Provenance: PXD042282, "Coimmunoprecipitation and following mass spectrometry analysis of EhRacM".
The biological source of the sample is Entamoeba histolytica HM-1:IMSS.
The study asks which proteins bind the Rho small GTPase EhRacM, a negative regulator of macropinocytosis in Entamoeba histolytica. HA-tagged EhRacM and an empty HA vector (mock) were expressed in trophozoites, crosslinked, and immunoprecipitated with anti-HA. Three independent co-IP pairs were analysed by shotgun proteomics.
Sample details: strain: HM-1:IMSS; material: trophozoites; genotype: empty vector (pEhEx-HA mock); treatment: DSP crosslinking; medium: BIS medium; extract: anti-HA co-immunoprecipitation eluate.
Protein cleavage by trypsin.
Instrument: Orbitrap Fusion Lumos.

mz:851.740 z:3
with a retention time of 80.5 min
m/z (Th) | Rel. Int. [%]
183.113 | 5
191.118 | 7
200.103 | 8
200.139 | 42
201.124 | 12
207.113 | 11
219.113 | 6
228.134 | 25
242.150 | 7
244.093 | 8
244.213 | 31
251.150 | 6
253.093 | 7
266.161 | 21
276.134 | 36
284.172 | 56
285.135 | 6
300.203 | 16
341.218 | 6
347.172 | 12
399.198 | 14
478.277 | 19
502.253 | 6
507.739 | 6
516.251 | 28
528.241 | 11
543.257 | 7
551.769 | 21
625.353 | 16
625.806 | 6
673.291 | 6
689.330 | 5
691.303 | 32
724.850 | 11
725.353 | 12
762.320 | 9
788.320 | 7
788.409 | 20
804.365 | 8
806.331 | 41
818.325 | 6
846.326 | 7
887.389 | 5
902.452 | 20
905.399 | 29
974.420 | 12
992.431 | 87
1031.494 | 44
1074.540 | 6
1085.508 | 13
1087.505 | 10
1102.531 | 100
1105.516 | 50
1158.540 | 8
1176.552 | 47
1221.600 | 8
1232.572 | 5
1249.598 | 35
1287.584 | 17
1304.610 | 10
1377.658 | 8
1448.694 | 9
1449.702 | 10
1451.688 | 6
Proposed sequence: NIIHFYNEAFQALSVDYEDHK (99%)
Mods: none; Monoisotopic mass: 2552.1972 Da; Bond coverage: 17 of 20; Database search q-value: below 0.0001; Protein match: H(+)-transporting two-sector ATPase (EHI_043010, A0A8U0WNY3); Position in protein: 535-555
Peak identities:
| m/z | ion |
|---|---|
| 183.113 | LS-H2O internal |
| 191.118 | AF-CO internal |
| 200.103 | y3++ |
| 200.139 | a2 |
| 201.124 | LS internal |
| 219.113 | AF internal |
| 228.134 | b2 |
| 244.093 | NE internal |
| 251.150 | IH internal |
| 253.093 | DH internal |
| 266.161 | y2-H2O |
| 276.134 | FQ internal |
| 284.172 | y2 |
| 285.135 | HF internal |
| 341.218 | b3 |
| 347.172 | AFQ internal |
| 399.198 | y3 |
| 478.277 | b4 |
| 507.739 | b8-NH3++ |
| 516.251 | b8++ |
| 528.241 | y4 |
| 543.257 | b9-NH3++ |
| 551.769 | b9++ |
| 673.291 | y5-H2O |
| 689.330 | b11++ |
| 691.303 | y5 |
| 724.850 | b12++ |
| 725.353 | b12++ M+1 |
| 788.320 | y6-H2O |
| 788.409 | b6 |
| 806.331 | y6 |
| 887.389 | y7-H2O |
| 902.452 | b7 |
| 905.399 | y7 |
| 974.420 | y8-H2O |
| 992.431 | y8 |
| 1031.494 | b8 |
| 1074.540 | a9 |
| 1085.508 | b9-NH3 |
| 1087.505 | y9-H2O |
| 1102.531 | b9 |
| 1105.516 | y9 |
| 1158.540 | y10-H2O |
| 1176.552 | y10 |
| 1221.600 | a10 |
| 1232.572 | b10-NH3 |
| 1249.598 | b10 |
| 1287.584 | y11-NH3 |
| 1304.610 | y11 |
| 1377.658 | b11 |
| 1448.694 | b12 |
| 1449.702 | b12 M+1 |
| 1451.688 | y12 |